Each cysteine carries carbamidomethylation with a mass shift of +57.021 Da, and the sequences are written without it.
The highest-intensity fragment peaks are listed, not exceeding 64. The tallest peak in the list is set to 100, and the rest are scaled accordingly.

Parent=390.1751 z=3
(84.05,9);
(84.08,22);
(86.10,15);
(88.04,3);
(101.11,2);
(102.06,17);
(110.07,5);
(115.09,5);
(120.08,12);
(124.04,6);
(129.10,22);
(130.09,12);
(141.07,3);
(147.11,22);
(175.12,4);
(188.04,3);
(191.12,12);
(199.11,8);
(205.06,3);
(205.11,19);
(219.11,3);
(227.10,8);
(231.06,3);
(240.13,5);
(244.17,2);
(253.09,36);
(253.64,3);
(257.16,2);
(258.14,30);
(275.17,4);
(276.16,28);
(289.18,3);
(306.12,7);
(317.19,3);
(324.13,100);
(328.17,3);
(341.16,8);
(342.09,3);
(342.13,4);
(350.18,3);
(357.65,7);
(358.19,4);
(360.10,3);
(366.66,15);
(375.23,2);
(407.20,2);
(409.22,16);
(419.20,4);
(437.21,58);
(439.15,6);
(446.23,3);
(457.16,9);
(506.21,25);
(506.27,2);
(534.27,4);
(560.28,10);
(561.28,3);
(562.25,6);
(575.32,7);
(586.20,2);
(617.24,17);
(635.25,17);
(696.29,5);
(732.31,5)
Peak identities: y1 +K at 147.11, y2 +E at 276.16, y4 +DD at 506.21, y5 +E at 635.25, y6 +P at 732.31, y6²⁺ at 366.66, b2 +DH at 253.09, b3 +A at 324.13, b4 +I at 437.21, b4²⁺ at 219.11, b5 +P at 534.27, y1-H2O at 129.10, y1-NH3 at 130.09, y2-H2O at 258.14, y5-H2O at 617.24, y6-H2O²⁺ at 357.65, b3-H2O at 306.12, b4-H2O at 419.20, a1 at 88.04, a4 at 409.22, a5 at 506.27, PE-CO internal at 199.11, PE internal at 227.10, DD internal at 231.06, EDD-H2O internal at 342.09, PED internal at 342.13, EDD internal at 360.10, PEDD internal at 457.16, PEDDE internal at 586.20, imm. E-H2O at 84.05, imm. K-NH3 at 84.08, imm. L/I at 86.10, imm. K at 101.11, imm. E at 102.06, imm. H at 110.07
Putative peptide: DHAIPEDDEK, probability 0.99
Modified residues: none | Molecular formula: C48H73N13O21 | Intensity explained: 79% | Cleavages seen: 7 of 9 | Measured neutral mass: 1167.503 Da | Stretches of unproven order: D1-H2

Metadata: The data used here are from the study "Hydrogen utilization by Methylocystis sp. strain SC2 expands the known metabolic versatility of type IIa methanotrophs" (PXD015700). Sample from Methylocystis hydrogenophila. Conditions of this sample: strain: SC2; material: cells. Cleavage enzyme: trypsin. Instrument | Q Exactive.